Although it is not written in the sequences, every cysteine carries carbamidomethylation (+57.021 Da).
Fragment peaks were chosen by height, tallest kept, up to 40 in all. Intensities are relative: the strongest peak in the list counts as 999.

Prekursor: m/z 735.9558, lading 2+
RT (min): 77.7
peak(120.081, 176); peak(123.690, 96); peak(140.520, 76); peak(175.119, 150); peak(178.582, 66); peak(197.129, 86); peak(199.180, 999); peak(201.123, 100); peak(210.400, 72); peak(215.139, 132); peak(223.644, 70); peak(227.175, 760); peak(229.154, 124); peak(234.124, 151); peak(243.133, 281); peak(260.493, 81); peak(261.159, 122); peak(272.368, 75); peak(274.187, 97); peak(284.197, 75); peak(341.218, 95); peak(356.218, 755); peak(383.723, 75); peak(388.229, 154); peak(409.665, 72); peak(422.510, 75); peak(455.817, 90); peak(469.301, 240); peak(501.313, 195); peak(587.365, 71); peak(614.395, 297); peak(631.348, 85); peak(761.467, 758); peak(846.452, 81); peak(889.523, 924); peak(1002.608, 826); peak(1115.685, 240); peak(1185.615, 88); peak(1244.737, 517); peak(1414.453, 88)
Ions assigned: y1 +R at 175.119 | y2 +V at 274.187 | y3 +N at 388.229 | y4 +L at 501.313 | y5 +I at 614.395 | y6 +F at 761.467 | y7 +Q at 889.523 | y8 +L at 1002.608 | y9 +I at 1115.685 | y10 +E at 1244.737 | b2 +II at 227.175 | b3 +E at 356.218 | b4 +I at 469.301 | a2 at 199.180 | internal IE-CO at 215.139 | internal IE at 243.133 | internal FI at 261.159 | internal ILN at 341.218 | imm(F) at 120.081
ID: IIEILQFILNVR (0.50); ILEILQFILNVR (0.50)
Observed mass: 1469.897 Da

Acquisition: The material is from Sus scrofa domesticus. Recorded for this sample: material: cerebellar synaptosome AMPA receptor complexes; treatment: GluA4 nanobody (Nb74) pull-down. The proteins were cleaved with trypsin. Note that the data were acquired on Q Exactive Plus with HCD fragmentation.